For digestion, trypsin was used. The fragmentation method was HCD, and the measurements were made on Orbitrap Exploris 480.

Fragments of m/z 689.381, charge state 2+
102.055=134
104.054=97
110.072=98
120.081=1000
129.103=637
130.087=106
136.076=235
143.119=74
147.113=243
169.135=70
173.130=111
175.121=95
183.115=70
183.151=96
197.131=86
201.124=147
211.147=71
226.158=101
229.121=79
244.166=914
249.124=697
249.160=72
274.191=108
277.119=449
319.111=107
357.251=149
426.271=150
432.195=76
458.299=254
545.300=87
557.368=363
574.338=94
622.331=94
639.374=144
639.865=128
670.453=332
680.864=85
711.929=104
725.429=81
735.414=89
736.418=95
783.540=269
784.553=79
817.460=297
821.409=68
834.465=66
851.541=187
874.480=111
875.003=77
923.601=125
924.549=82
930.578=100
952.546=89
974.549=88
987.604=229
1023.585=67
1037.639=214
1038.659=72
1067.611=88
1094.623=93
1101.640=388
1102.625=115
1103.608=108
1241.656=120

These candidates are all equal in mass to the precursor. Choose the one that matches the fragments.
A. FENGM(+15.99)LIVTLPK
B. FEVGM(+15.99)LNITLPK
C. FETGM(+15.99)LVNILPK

Pick A, FENGM(+15.99)LIVTLPK.

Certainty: 0.99
Fragment matches: y1 +K 147.11; y2 +P 244.17; y3 +L 357.25; y4 +T 458.30; y5 +V 557.37; y6 +I 670.45; y7 +L 783.54; y8 +M(+15.99) 930.58; y9 +G 987.60; y10 +N 1101.64; b2 +FE 277.12; y1-H2O 129.10; y1-NH3 130.09; y2-H2O 226.16; y9-CH4SO 923.60; y10-CH4SO 1037.64; a2 249.12; precursor-NH3^2+ 680.86; internal VT-CO 173.13; internal VT-H2O 183.12; internal LP-CO 183.15; internal VT 201.12; internal LP 211.15; internal NGM(+15.99) 319.11; internal NGM(+15.99)L 432.20; imm E 102.06; imm M 104.05; imm F 120.08